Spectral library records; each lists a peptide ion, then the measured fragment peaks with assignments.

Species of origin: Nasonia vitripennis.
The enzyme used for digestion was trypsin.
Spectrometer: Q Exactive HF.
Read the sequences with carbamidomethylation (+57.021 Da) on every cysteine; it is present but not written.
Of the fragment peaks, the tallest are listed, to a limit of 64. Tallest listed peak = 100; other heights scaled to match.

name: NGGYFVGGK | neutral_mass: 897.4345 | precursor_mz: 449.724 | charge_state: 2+
Peak & Peak m/z & Relative & annotation \\
1 & 70.029 & 12 &  \\
2 & 70.066 & 4 &  \\
3 & 70.589 & 3 &  \\
4 & 72.081 & 11 & V immonium \\
5 & 84.081 & 15 & K-NH3 immonium \\
6 & 85.040 & 4 &  \\
7 & 86.097 & 18 &  \\
8 & 87.056 & 61 & a1 \\
9 & 88.040 & 65 &  \\
10 & 98.024 & 3 &  \\
11 & 99.055 & 4 &  \\
12 & 110.071 & 17 &  \\
13 & 120.081 & 30 & F immonium \\
14 & 126.066 & 2 &  \\
15 & 127.050 & 14 &  \\
16 & 129.102 & 35 & y1-H2O \\
17 & 130.086 & 9 & y1-NH3 \\
18 & 136.075 & 79 & Y immonium \\
19 & 144.076 & 27 & a2 \\
20 & 145.097 & 4 &  \\
21 & 147.112 & 20 & y1 \\
22 & 155.045 & 8 & b2-NH3 \\
23 & 158.821 & 3 &  \\
24 & 172.071 & 48 & b2 \\
25 & 173.127 & 4 &  \\
26 & 186.124 & 3 & y2-H2O \\
27 & 193.096 & 3 &  \\
28 & 195.039 & 24 &  \\
29 & 204.134 & 25 & y2 \\
30 & 212.066 & 5 & b3-NH3 \\
31 & 219.148 & 4 & internal FV-CO \\
32 & 226.121 & 3 &  \\
33 & 229.093 & 19 & b3 \\
34 & 243.145 & 3 & y3-H2O \\
35 & 247.143 & 3 & internal FV \\
36 & 261.155 & 100 & y3 \\
37 & 278.113 & 5 & internal GGY \\
38 & 283.144 & 3 & internal YF-CO \\
39 & 288.098 & 22 &  \\
40 & 311.138 & 3 & internal YF \\
41 & 316.093 & 8 &  \\
42 & 330.107 & 3 &  \\
43 & 335.679 & 3 & y6++ \\
44 & 347.133 & 10 &  \\
45 & 358.102 & 11 &  \\
46 & 360.223 & 69 & y4 \\
47 & 368.160 & 8 & internal GYF \\
48 & 397.694 & 14 &  \\
49 & 402.686 & 5 &  \\
50 & 418.210 & 7 &  \\
51 & 423.693 & 3 &  \\
52 & 425.178 & 3 & internal GGYF \\
53 & 432.696 & 39 &  \\
54 & 435.165 & 17 &  \\
55 & 440.719 & 12 & p-H2O++ \\
56 & 441.214 & 5 & p-NH3++ \\
57 & 463.159 & 9 &  \\
58 & 494.202 & 6 &  \\
59 & 505.167 & 4 &  \\
60 & 507.291 & 75 & y5 \\
61 & 670.355 & 26 & y6 \\
62 & 727.373 & 13 & y7 \\
63 & 784.393 & 9 & y8 \\
64 & 794.378 & 9 &  \\
Confidence: 99%